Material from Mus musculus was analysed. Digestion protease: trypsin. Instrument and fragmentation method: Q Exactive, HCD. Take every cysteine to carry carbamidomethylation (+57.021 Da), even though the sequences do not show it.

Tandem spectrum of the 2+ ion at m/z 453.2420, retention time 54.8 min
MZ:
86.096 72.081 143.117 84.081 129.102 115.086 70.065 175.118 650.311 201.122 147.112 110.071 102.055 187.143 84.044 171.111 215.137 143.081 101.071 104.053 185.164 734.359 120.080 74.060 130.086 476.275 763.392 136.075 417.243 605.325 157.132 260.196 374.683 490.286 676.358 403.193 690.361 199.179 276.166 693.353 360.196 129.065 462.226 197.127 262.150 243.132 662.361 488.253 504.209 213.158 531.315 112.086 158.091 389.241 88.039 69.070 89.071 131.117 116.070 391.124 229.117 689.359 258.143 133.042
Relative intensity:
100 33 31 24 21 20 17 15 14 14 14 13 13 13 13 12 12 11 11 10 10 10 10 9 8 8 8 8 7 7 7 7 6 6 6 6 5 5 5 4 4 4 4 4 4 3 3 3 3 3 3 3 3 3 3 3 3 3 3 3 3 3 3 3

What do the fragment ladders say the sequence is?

Converting the precursor at m/z 453.2420 (2+) to neutral mass gives 904.469 Da.

Beginning at water plus a proton (19.018), read the y ions from the C-terminus:
y1 147.112: +128.094 = K
y2 260.196: +113.084 = L/I
y3 389.241: +129.045 = E
y4 490.286: +101.045 = T
y5 650.311: +160.025 = C(+57.02)
y6 763.392: +113.081 = L/I
The last y ion falls 142.08 short of MH+, which corresponds to maybe A + A

These singly charged ions give only part of the sequence: <gap 142.08>LCTELK. Read L as L or I.

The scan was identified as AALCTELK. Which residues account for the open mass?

AA weighs 142.074, for the gap of 142.08.
The peptide's calculated mass is 904.469 Da.

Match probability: 99%
Annotation: 147.112 y1, 260.196 y2, 389.241 y3, 490.286 y4, 650.311 y5, 763.392 y6, 143.081 b2, 129.102 y1-H2O, 130.086 y1-NH3, 115.086 a2, 391.124 int. CTE, 504.209 int. LCTE, 74.060 immonium T, 84.044 immonium E-H2O, 84.081 immonium K-NH3, 86.096 immonium L/I, 102.055 immonium E, 133.042 immonium C(cam)